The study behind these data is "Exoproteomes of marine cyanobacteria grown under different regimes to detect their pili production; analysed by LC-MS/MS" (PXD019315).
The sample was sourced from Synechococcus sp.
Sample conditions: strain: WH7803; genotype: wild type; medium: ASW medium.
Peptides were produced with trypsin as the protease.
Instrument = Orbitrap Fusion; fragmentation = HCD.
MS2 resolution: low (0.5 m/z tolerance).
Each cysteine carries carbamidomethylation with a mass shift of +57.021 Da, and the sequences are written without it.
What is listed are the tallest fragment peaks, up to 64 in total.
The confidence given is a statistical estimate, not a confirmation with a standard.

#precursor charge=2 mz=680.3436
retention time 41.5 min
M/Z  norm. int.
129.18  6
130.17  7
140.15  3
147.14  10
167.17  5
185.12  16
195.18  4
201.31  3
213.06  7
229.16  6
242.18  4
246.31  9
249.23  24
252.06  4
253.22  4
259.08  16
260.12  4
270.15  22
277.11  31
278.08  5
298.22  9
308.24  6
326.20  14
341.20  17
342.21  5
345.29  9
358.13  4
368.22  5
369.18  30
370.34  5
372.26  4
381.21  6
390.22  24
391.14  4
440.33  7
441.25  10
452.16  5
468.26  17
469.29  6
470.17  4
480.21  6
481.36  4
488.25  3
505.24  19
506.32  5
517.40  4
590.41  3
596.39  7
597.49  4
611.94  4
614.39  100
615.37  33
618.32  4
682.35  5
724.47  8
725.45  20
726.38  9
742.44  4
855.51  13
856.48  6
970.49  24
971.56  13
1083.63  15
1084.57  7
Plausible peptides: {"M[Oxidation]ELDLQPGDVVK": 0.99}
PTMs: oxidation on M1
Mass error: -1.9 ppm
Share of listed intensity explained: 63%
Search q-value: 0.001
Protein match: Prochlorococcus/marine Synechococcus Hyper-Conserved Protein (PSHCP) (C7K08_05010, A0A2P7EFI3)
Protein positions: 1-12
Ion assignments: 129.18 = y1-H2O, 130.17 = y1-NH3, 147.14 = y1, 229.16 = y2-NH3, 246.31 = y2, 249.23 = a2, 259.08 = b2-H2O, 277.11 = b2, 345.29 = y3, 372.26 = b3-H2O, 390.22 = b3, 391.14 = b3 M+1, 505.24 = b4, 506.32 = b4 M+1, 517.40 = y5, 590.41 = a5, 596.39 = y6-H2O, 614.39 = y6, 615.37 = y6 M+1, 618.32 = b5, 724.47 = y7-H2O, 725.45 = y7-NH3, 726.38 = y7-NH3 M+1, 742.44 = y7, 855.51 = y8, 856.48 = y8 M+1, 970.49 = y9, 971.56 = y9 M+1, 1083.63 = y10, 1084.57 = y10 M+1